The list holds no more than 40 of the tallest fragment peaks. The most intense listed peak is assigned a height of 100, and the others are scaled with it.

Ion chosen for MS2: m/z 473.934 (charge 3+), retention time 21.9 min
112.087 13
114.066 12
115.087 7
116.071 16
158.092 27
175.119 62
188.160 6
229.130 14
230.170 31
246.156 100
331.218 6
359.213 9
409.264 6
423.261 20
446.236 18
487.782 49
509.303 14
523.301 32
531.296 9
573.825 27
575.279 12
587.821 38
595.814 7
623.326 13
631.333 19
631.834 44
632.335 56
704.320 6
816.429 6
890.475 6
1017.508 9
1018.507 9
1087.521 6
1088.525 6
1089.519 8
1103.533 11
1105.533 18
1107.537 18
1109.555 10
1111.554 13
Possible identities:
#1 (+229.16)-EK(+229.16)EEAEAR (0.99)
Modified residues: a TMT 6/10/11-plex tag on the N-terminus and a TMT 6/10/11-plex tag on K2 | Calculated monoisotopic mass: 1418.7771 Da | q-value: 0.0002 | Precursor neutral mass: 1418.780 Da
Peak assignments:
112.09: immonium R-NH3
158.09: y1-NH3
175.12: y1
229.13: y2-NH3
230.17: intact tag
246.16: y2
331.22: a1
359.21: b1
423.26: b3(2+)
446.24: y4
487.78: b4(2+)
523.30: b5(2+)
531.30: y7(2+)
575.28: y5
587.82: b6(2+)
704.32: y6

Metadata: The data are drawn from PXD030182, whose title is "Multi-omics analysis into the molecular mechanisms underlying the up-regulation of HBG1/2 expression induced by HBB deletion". The sample comes from Homo sapiens. Sample details: strain: HUDEP2; material: cells; mixed conditions: wild type and HBB knockout. The proteins underwent trypsin digestion. Fragmentation: HCD; instrument: LTQ Orbitrap.